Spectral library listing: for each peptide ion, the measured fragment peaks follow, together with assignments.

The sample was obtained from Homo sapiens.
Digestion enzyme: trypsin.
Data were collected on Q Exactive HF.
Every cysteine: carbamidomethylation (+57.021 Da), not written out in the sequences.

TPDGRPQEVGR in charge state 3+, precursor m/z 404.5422
147.1125 8
153.1021 9
158.0923 23 y(1)-NH3
171.1127 23 a(2)
172.1083 8
173.0547 6 int DG
175.1186 38 y(1)
185.0924 20 int PD-CO
187.0706 6
197.1039 12
199.1078 6 b(2)
211.7280 5
213.0865 6 int PD
214.1299 8 y(2)-H2O
215.1134 5 y(2)-NH3
226.1172 5 int PQ
232.1174 5
232.1396 47 y(2)
244.1661 27
303.9614 6
329.1543 9 int DGR
331.2086 29 y(3)
343.6777 5
370.8590 23 y(10)+++
387.1855 7
449.7458 90 y(8)++
460.2551 8 y(4)
507.2594 100 y(9)++
540.2863 7
547.2810 7
554.2670 6
555.7855 26 y(10)++
683.3079 12
685.3611 68 y(6)
908.0659 6
Conf.: 99%

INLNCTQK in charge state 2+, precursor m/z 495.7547
147.1123 33 y(1)
175.1181 13
183.1126 53
187.1449 8
200.1387 46 a(2)
201.1223 14
211.1064 43 b(2)-NH3
228.1336 95 b(2)
234.3410 7
246.1808 9
257.1612 7 y(2)-H2O
258.1064 11
258.1429 13 y(2)-NH3
275.0815 8 int NC
275.1705 13 y(2)
358.2155 9
376.2163 28 y(3)
536.2485 44 y(4)
540.4530 8
579.3262 11
619.3116 12
628.6487 8
633.2632 17 y(5)-NH3
650.2944 56 y(5)
651.2897 14
716.3759 10
732.3945 11
763.3741 100 y(6)
847.4183 28
860.3866 49 y(7)-NH3
877.4221 77 y(7)
878.4123 13
Conf.: 99%